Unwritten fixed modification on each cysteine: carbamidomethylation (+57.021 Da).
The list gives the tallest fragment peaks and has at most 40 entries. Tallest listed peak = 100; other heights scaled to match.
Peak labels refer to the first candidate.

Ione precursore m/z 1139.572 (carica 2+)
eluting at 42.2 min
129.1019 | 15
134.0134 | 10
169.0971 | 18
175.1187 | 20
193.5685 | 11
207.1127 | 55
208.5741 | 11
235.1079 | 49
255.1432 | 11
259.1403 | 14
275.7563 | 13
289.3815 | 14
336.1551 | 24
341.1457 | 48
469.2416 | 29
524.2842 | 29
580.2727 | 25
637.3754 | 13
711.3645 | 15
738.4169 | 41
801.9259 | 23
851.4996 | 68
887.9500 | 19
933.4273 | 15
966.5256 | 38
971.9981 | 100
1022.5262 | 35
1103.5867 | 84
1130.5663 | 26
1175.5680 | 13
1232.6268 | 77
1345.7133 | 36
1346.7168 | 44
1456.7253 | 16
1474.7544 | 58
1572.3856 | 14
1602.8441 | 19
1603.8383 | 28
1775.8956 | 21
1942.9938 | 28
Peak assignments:
- y1 +R, 175.1187
- y4 +FTT, 524.2842
- y5 +I, 637.3754
- y6 +T, 738.4169
- y7 +I, 851.4996
- y8 +D, 966.5256
- y9 +H, 1103.5867
- y10 +E, 1232.6268
- y11 +I, 1345.7133
- y12 +E, 1474.7544
- y13 +K, 1602.8441
- y13++, 801.9259
- y15++ +GD, 887.9500
- y17 +PA, 1942.9938
- y17++, 971.9981
- y18++ +T, 1022.5262
- b2 +SF, 235.1079
- b3 +T, 336.1551
- b9, 933.4273
- b11 +IE, 1175.5680
- y2-NH3, 259.1403
- y12-H2O, 1456.7253
- a2, 207.1127
- precursor-H2O++, 1130.5663
- PA internal, 169.0971
- PAGD internal, 341.1457
- PAGDK internal, 469.2416
- y11 isotope, 1346.7168
- y13 isotope, 1603.8383
Candidates:
1. SFTPAGDKEIEHDITIFTTR (0.99)
Elemental formula: C101H156N26O34 | Explained intensity: 87% | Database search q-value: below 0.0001 | Taxon: Prevotella intermedia | Order not shown by the fragments: S1-F2, P4-A5, G6-D7, F17-T19

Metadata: The specimen is from Prevotella intermedia ATCC 25611 = DSM 20706. Recorded for this sample: strain: ATCC 25611; medium: brain-heart infusion and tryptic soy broth with hemin, vitamin K and cysteine; time: 24 h growth. enzyme=trypsin. Spectra were acquired on Orbitrap Fusion Lumos.